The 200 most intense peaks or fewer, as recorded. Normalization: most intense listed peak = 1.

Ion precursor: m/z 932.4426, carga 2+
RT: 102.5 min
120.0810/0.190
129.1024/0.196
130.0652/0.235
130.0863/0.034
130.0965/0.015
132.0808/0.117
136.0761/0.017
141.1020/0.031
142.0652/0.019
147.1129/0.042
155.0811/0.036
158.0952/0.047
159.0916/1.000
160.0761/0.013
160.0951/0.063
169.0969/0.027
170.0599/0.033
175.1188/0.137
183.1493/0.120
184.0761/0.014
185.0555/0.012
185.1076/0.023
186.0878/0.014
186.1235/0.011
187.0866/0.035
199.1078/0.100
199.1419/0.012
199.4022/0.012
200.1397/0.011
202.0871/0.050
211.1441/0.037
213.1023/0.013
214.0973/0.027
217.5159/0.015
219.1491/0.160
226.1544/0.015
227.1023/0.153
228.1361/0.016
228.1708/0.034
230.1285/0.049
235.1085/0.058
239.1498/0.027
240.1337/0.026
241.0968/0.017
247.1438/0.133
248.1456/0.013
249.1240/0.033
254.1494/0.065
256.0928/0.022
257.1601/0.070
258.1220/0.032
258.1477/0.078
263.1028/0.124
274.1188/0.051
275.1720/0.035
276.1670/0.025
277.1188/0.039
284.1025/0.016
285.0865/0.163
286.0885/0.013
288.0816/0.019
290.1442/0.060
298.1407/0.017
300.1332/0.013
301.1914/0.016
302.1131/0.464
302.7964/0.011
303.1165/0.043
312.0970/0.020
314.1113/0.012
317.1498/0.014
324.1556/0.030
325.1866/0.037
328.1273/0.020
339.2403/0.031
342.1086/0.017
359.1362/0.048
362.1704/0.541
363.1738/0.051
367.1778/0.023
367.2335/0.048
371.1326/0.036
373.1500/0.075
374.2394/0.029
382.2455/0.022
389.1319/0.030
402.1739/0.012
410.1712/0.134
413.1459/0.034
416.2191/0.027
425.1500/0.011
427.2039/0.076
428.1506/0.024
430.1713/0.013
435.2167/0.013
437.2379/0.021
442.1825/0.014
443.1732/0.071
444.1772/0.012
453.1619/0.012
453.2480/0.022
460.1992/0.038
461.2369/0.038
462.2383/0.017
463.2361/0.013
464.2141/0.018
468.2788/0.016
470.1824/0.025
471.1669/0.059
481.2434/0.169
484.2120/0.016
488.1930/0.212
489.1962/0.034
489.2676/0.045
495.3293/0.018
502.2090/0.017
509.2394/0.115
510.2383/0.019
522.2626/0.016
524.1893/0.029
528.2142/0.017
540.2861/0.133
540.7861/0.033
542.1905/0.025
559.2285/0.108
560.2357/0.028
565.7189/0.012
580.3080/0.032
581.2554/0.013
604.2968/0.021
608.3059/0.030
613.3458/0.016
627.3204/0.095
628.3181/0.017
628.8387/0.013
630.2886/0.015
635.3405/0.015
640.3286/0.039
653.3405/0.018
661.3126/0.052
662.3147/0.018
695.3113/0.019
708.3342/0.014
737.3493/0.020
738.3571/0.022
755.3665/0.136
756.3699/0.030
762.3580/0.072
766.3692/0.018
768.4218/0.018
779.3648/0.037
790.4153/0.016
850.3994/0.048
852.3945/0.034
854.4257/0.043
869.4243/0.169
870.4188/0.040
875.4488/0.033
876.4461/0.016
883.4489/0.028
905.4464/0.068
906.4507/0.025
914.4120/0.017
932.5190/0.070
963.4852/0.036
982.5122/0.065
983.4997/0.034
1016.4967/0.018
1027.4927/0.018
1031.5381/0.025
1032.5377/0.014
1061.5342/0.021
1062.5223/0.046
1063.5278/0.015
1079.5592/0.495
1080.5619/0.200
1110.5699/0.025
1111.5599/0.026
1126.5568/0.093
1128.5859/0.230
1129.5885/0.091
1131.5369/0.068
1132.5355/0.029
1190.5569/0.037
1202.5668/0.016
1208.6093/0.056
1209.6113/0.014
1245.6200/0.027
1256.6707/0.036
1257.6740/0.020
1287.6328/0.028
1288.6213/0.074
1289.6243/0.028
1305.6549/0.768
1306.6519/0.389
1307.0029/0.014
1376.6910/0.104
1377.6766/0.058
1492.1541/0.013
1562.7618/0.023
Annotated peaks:
mz,ion
141.10,AP-CO internal
159.09,Imm-W
160.10,Imm-W M+1
169.10,AP internal
175.12,y1
183.15,PI-CO internal
199.11,PE-CO internal
200.14,IN-CO internal
211.14,PI internal
227.10,PE internal
228.14,IN internal
230.13,WA-CO internal
258.12,WA internal
274.12,a2
284.10,b2-H2O
290.14,y2
298.14,APE internal
302.11,b2
303.12,b2 M+1
324.16,PEP internal
325.19,PIN internal
373.15,DWA internal
427.20,y3
435.22,y7++
437.24,PEPI internal
453.25,PINQ internal
460.20,a3
470.18,b3-H2O
488.19,b3
489.20,b3 M+1
540.29,y4
559.23,b4
560.24,b4 M+1
627.32,y5
628.32,y5 M+1
738.36,y6-NH3
779.36,b13-NH3++
852.39,y7-NH3
869.42,y7
982.51,y8
1062.52,y9-NH3
1063.53,y9-NH3 M+1
1079.56,y9
1080.56,y9 M+1
1208.61,y10
1209.61,y10 M+1
1287.63,y11-H2O
1288.62,y11-NH3
1289.62,y11-NH3 M+1
1305.65,y11
1306.65,y11 M+1
1376.69,y12
1562.76,y13
Best match: WDWAPEPINQSLHDR
Conf.: firm
Other possibilities: none in contention
Modifications: none
Molecular formula: C84H118N24O25
Calculated monoisotopic mass: 1862.8700 Da
Error: +0.3 ppm
Measured neutral mass: 1862.871 Da
Apparently also in the isolation window: VFDFVKPGVITGDDVQK (2+), giving y1 147.11, b2 247.14, y2 275.17, b3 362.17, y3 374.24, y4 489.27, b4 509.24, y5 604.30, b5 608.31, y6 661.31, y7 762.36, y8 875.45, y10 1031.54, y11 1128.59

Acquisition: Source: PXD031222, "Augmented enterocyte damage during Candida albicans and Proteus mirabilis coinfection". The study covers Candida albicans and Proteus mirabilis HI4320. Sample details: strain: HI4320; medium: KBM cell culture medium; treatment: none (unconditioned medium); time: 5 h. Digestion enzyme: trypsin. MS instrument: Q Exactive HF.